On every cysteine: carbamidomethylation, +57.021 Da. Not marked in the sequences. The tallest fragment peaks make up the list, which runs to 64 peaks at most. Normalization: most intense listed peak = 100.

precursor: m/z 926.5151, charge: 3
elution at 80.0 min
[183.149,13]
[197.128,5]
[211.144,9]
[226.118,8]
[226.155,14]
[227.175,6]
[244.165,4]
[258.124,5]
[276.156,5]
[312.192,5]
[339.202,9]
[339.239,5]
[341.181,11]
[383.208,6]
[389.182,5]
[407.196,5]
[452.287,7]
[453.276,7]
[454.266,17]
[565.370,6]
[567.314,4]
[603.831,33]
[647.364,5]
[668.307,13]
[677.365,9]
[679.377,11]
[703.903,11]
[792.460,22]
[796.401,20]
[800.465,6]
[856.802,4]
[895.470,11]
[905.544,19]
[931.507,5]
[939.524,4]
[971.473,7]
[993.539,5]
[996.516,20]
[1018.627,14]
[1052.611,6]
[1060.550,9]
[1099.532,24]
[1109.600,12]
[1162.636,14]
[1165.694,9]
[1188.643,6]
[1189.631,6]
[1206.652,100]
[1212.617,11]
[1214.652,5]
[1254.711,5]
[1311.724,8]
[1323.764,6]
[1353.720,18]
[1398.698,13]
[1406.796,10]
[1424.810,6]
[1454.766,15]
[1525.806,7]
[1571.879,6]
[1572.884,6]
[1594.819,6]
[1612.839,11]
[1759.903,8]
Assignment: LPKDPQILLFSATFPLTVKNFMEK (0.99)
Modified residues: none
Monoisotopic mass: 2776.5237 Da
Bond coverage: 19 of 23
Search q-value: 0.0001
Protein's organism: Drosophila melanogaster
Residues the ladder does not order: L1-P2, P5-Q6, N20-F21, E23-K24
Ion assignments: a2+ at 183.149, b2+ at 211.144, internal-PQ at 226.118, internal-PK at 226.155, internal-IL at 227.175, y2+ at 276.156, internal-PLT at 312.192, internal-PQI at 339.202, b3+ at 339.239, internal-PKD at 341.181, y3-H2O+ at 389.182, y3+ at 407.196, internal-PQIL at 452.287, b8++ at 453.276, b4+ at 454.266, internal-PQILL at 565.370, y10++ at 603.831, y5+ at 668.307, y11++ at 677.365, b6+ at 679.377, b13-H2O++ at 703.903, b7+ at 792.460, y6+ at 796.401, y7+ at 895.470, b8+ at 905.544, y17++ at 993.539, y8+ at 996.516, b9+ at 1018.627, y9+ at 1109.600, y20++ at 1162.636, b10+ at 1165.694, y10-H2O+ at 1188.643, y10-NH3+ at 1189.631, y10+ at 1206.652, b12+ at 1323.764, y11+ at 1353.720, b13-H2O+ at 1406.796, b13+ at 1424.810, y12+ at 1454.766, y13+ at 1525.806, b14+ at 1571.879, b14+ 13C at 1572.884, y14-H2O+ at 1594.819, y14+ at 1612.839, y15+ at 1759.903
Likely also present: AWPVWLGAGFGMGIAYR (2+), giving b2+ at 258.124, y9+ at 971.473, y11+ at 1099.532, y12+ at 1212.617, y13+ at 1398.698

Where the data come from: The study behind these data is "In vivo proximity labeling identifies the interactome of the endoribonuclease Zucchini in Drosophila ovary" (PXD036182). Sample: Drosophila melanogaster. Ovaries lysed in SDS, acetone precipitated, urea denatured, reduced, alkylated, trypsin digested; biotinylated peptides enriched on streptavidin beads and eluted with acetonitrile/TFA; label-free LC-MS/MS on Orbitrap Eclipse. The sample: material: ovary; genotype: transgenic Zucchini-TurboID; treatment: bait: Zucchini-TurboID; extract: streptavidin-enriched biotinylated peptides. The protein sample was treated with trypsin for digestion. Measured on Orbitrap Eclipse (HCD).